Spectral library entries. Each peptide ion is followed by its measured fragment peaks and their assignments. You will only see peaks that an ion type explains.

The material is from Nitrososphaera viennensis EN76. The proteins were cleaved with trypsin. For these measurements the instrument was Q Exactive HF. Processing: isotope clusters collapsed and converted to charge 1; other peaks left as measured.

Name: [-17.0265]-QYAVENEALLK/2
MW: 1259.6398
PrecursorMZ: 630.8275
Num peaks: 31
87.056 3 imm. N
129.102 13 y1-H2O
130.086 14 y1-NH3
136.076 9 imm. Y
143.118 22 internal-AV-CO
147.113 24 y1
171.113 9 internal-AV
201.123 10 internal-VE-CO
226.082 4 internal-EN-H2O
229.118 8 internal-VE
244.092 7 internal-EN
247.107 15 a2
260.197 16 y2
275.102 9 b2
315.130 9 internal-NEA
318.145 14 a3
346.140 32 b3
373.135 4 internal-ENE
373.281 11 y3
417.213 17 a4
428.214 5 internal-NEAL
444.172 8 internal-ENEA
444.317 10 y4
445.208 9 b4
573.358 5 y5
687.403 35 y6
798.435 14 y7-H2O
799.425 7 y7-NH3
816.446 100 y7
915.514 15 y8
986.546 4 y9
Certainty: 0.99